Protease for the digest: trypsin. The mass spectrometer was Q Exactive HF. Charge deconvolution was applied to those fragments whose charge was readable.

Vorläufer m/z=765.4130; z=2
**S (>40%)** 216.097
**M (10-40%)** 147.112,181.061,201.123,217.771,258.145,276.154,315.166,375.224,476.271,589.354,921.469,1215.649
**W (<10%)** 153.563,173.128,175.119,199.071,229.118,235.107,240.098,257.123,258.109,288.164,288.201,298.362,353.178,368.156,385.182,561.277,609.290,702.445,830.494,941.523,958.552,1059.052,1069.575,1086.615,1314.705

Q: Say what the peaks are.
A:
147.112	y1 +K
276.154	y2 +E
375.224	y3 +V
476.271	y4 +T
589.354	y5 +I
702.445	y6 +L
830.494	y7 +Q
958.552	y8 +Q
1086.615	y9 +Q
1215.649	y10 +E
216.097	b2 +SQ
315.166	b3 +V
258.145	y2-18
941.523	y8-17
1069.575	y9-17
199.071	b2-17
173.128	int(TV-28)
201.123	int(TV)
229.118	int(VE)
240.098	int(EQ-18)
257.123	int(QQ)
258.109	int(EQ)
385.182	int(QQQ)

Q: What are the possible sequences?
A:
1. SQVEQQQLITVEK	99%

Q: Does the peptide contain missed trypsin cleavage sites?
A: It has none.

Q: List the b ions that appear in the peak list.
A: b2 and b3.

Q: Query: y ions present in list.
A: y1, y2, y3, y4, y5, y6, y7, y8, y9 and y10.